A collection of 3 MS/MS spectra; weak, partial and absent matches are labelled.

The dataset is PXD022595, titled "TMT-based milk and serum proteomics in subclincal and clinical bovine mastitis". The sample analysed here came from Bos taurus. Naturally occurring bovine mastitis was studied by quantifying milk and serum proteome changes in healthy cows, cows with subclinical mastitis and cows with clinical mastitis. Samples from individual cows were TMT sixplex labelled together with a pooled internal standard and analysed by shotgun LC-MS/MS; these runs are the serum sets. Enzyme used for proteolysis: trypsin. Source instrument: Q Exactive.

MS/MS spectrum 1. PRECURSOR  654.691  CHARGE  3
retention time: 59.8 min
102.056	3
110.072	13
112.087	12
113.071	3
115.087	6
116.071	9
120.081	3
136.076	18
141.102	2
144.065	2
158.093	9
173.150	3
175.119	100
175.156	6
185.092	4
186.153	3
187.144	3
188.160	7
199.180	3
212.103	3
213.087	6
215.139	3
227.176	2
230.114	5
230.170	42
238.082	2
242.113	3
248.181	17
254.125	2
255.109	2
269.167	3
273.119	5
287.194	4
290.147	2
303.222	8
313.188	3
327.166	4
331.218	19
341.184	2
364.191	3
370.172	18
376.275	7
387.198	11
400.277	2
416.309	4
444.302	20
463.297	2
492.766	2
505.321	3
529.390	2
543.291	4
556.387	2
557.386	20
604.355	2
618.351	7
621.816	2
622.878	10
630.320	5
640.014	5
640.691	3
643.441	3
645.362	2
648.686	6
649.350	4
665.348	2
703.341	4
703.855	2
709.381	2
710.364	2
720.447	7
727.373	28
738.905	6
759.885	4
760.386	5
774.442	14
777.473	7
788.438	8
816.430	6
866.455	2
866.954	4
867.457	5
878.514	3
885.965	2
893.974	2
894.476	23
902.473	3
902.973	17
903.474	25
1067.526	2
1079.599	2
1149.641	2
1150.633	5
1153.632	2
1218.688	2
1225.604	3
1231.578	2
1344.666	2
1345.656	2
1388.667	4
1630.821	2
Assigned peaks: y1+ +R (175.119); y2+ +D (290.147); y3+ +P (387.198); y5+ +GV (543.291); y6+ +S (630.320); y7+ +P (727.373); y7++ (364.191); y12++ (621.816); y13++ +Y (703.341); y14++ +I (759.885); y15++ +I (816.430); b1+ +(tmt)-T (331.218); b2+ +I (444.302); b3+ +I (557.386); b4+ +Y (720.447); b5+ +G (777.473); b6+ +T (878.514); b8+ +NS (1079.599); b9++ +R (618.351); b12++ +PSG (738.905); b13++ +V (788.438); b15++ +PD (894.476); y1-NH3+ (158.093); y2-NH3+ (273.119); y3-NH3+ (370.172); y8-NH3+ (866.455); y10-NH3+ (1067.526); y12-NH3+ (1225.604); y13-NH3+ (1388.667); b15-NH3++ (885.965); a1+ (303.222); a2+ (416.309); a3+ (529.390); prec-H2O+++ (648.686); internal-PS (185.092); internal-II-CO (199.180); internal-PD (213.087); internal-II (227.176); internal-PSG (242.113); internal-PSGV (341.184); Imm-R-NH3 (112.087); Imm-Y (136.076); cleaved tag (230.170); y14++ M+1 (760.386)
Putative IDs:
1. (tmt)-TIIYGTNSRPSGVPDR: 0.75

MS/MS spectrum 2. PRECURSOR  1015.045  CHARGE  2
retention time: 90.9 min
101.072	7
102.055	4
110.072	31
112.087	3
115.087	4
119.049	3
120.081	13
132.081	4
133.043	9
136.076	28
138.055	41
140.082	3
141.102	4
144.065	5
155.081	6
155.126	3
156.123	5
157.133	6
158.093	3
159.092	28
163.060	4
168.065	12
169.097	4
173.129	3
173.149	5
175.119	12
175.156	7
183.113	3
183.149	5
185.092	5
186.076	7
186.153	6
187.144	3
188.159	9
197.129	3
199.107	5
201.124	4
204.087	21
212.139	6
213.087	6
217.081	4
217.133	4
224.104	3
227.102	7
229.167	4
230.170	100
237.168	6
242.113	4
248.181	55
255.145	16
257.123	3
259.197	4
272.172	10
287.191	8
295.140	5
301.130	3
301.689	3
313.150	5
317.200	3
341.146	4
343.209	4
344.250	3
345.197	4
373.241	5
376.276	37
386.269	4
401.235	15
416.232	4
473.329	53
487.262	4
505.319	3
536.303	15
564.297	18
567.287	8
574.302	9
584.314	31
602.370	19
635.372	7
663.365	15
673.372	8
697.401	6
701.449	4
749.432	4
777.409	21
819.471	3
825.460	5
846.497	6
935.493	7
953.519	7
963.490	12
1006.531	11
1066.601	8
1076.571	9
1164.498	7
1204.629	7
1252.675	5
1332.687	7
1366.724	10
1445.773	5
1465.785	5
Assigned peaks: y1+ +R (175.119); y2+ +P (272.172); y3+ +A (343.209); y5+ +GS (487.262); y6+ +P (584.314); y7+ +I (697.401); y8+ +Q (825.460); y9+ +Q (953.519); y10+ +L (1066.601); y11+ +W (1252.675); y12+ +N (1366.724); y13+ +V (1465.785); b1+ +(tmt)-G (287.191); b2+ +N (401.235); b3+ +Y (564.297); b4+ +V (663.365); b5+ +N (777.409); b6+ +W (963.490); b7+ +L (1076.571); b8+ +Q (1204.629); b9+ +Q (1332.687); b10+ +I (1445.773); y1-NH3+ (158.093); y2-NH3+ (255.145); y6-NH3+ (567.287); a1+ (259.197); a2+ (373.241); a3+ (536.303); a4+ (635.372); a6+ (935.493); prec-NH3++ (1006.531); internal-PGS-H2O (224.104); internal-PGS (242.113); internal-PGSA (313.150); Imm-Q (101.072); Imm-R-NH3 (112.087); Imm-Y (136.076); Imm-W (159.092); cleaved tag (230.170)
Putative IDs:
1. (tmt)-GNYVNWLQQIPGSAPR: 0.75

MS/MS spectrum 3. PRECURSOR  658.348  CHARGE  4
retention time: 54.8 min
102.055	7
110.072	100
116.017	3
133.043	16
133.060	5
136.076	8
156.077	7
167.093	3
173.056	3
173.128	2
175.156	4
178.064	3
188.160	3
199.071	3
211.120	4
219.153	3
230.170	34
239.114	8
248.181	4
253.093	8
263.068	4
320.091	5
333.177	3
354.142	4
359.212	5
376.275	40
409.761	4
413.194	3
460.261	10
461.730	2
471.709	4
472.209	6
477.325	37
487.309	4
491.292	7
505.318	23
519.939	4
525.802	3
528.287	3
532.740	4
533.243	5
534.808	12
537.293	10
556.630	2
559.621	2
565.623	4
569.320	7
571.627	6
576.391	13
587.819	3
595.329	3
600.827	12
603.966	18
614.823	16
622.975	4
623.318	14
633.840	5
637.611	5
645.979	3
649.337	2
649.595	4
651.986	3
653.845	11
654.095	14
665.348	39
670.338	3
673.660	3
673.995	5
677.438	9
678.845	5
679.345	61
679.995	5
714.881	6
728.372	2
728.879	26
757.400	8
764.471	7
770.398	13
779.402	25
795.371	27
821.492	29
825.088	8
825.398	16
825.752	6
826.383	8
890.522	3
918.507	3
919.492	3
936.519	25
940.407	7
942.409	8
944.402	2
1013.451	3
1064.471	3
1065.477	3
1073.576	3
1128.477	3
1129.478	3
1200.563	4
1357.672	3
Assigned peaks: y1+ +K(tmt) (376.275); y2+ +T (477.325); y3+ +V (576.391); y4+ +T (677.438); y5+ +S (764.471); y6+ +G (821.492); y7+ +D (936.519); y8+ +H (1073.576); y8++ (537.293); y9++ +T (587.819); y13++ (825.398); b4++ (409.761); b5++ +Y (491.292); b6++ +S (534.808); b7++ +C(cam) (614.823); b8+ +E (1357.672); b8++ (679.345); b9++ +V (728.879); b10++ +T (779.402); b11+++ +H (565.623); b12+++ +D (603.966); b13+++ +G (622.975); b14+++ +S (651.986); y7-H2O+ (918.507); y7-NH3+ (919.492); y8-H2O++ (528.287); b6-H2O++ (525.802); b8-H2O++ (670.338); b10-H2O++ (770.398); prec-H2O++++ (653.845); prec-NH3++++ (654.095); internal-DG (173.056); internal-TH-CO (211.120); internal-TH (239.114); internal-HD (253.093); internal-THD (354.142); Imm-E (102.055); Imm-H (110.072); Imm-C(cam) (133.043); Imm-Y (136.076); cleaved tag (230.170)
Putative IDs:
1. (tmt)-SK(tmt)GSYSC(cam)EVTHDGSTVTK(tmt): 0.75